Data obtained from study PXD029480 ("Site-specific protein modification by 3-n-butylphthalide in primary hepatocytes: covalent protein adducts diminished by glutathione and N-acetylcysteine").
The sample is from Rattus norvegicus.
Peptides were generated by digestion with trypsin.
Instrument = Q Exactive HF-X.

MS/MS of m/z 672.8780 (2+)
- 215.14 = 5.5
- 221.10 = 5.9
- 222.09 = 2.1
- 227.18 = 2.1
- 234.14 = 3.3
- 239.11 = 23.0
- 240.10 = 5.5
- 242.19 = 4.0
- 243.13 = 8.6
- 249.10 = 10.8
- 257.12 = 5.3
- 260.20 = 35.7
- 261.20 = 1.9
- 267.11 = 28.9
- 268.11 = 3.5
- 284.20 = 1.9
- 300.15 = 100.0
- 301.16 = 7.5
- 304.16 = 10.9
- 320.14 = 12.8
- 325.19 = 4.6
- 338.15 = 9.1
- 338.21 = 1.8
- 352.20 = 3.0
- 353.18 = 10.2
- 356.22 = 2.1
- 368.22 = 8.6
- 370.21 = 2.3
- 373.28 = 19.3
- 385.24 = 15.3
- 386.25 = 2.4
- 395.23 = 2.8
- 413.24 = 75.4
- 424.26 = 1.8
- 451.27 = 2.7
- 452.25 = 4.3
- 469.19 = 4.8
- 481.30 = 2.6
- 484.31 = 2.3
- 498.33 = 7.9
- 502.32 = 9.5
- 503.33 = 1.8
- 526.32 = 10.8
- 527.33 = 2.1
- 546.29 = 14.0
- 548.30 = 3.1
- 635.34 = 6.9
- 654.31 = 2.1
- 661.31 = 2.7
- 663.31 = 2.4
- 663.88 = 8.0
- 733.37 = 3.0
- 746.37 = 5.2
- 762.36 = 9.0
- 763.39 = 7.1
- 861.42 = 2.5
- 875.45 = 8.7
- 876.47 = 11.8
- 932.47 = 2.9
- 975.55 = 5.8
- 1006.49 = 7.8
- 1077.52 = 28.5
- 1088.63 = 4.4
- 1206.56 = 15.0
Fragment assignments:
mz,ion
548.30,y6
635.34,y7 +S
763.39,y8 +Q
876.47,y9 +I
975.55,y10 +V
1088.63,y11 +I
257.12,b2 +QQ
370.21,b3 +I
746.37,y8-NH3
239.11,b2-H2O
240.10,b2-NH3
352.20,b3-H2O
353.18,b3-NH3
451.27,b4-H2O
452.25,b4-NH3
663.88,precursor-H2O++
Top hit: QQIVIQSSGGLSK [99%]
PTMs: none
Chemical formula: C57H101N17O20
Theoretical neutral mass: 1343.7409 Da
Explained intensity: 17%
Bonds covered: 6 of 12
Source protein: Stress-70 protein, mitochondrial (Hspa9, P48721)
Location: 543-555
Termini: one end was not made by the enzyme